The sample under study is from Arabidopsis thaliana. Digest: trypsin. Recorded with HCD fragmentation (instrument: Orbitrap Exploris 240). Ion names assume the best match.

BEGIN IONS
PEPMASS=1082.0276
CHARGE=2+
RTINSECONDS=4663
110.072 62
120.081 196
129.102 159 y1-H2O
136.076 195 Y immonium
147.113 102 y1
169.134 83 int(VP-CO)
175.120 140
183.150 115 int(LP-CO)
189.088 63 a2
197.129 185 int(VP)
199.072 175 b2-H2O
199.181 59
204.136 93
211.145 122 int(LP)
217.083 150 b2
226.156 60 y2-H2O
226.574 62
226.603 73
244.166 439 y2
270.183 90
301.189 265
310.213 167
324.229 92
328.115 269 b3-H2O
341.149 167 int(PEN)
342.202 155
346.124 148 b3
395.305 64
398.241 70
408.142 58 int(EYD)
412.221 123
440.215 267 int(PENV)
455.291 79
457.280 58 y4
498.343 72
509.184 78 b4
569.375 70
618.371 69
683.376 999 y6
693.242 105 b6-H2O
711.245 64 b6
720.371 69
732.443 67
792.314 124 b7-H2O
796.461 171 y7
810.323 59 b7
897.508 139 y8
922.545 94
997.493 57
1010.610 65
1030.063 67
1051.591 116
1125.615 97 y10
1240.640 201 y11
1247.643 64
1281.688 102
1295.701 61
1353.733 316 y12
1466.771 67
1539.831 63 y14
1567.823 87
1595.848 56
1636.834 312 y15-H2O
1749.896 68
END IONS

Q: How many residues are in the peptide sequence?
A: Peptide length = 19 residues.

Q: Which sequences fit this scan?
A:
1. DTEYDSVLDDLTLPENVPK [99%]

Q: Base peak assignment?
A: The ion y6 accounts for m/z 683.376: the last 6 residues (PENVPK), charge 1+.

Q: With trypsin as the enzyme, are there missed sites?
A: None present.

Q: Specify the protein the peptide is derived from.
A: Gamma carbonic anhydrase 3, mitochondrial (GAMMACA3, Q94AU7), residues 238 to 256.